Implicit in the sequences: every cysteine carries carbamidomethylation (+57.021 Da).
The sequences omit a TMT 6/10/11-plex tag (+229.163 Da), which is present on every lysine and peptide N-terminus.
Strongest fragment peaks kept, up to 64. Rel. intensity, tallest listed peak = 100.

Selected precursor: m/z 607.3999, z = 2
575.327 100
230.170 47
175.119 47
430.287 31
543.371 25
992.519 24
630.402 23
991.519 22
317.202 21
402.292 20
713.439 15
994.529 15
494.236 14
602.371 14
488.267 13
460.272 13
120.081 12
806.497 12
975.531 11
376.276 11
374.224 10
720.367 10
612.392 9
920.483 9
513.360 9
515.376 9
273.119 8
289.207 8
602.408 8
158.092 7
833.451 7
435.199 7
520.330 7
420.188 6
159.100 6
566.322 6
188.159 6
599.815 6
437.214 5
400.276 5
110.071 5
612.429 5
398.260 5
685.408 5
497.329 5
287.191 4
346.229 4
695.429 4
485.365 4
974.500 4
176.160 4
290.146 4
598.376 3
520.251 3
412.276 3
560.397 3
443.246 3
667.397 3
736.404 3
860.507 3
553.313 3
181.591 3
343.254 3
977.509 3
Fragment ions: whole tag at 230.170, b1 at 343.254, y1 at 376.276, b2 at 400.276, a3 at 485.365, b3 at 513.360, y3 at 602.371, b4 at 612.429
Candidate: LGLVPEK, 40%; alternatively LGIVPEK, 40%
Mass alone cannot separate the I and L versions.

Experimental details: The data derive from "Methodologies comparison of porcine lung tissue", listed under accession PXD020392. Species: Sus scrofa domesticus. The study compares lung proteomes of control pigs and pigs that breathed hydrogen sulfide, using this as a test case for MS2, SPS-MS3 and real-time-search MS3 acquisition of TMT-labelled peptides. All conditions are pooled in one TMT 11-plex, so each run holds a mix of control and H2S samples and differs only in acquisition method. The sample: material: lung tissue; tmt mix: control and hydrogen sulfide inhalation lung samples; fraction: fraction 4. enzyme=trypsin. Instrument: Orbitrap Fusion Lumos, HCD.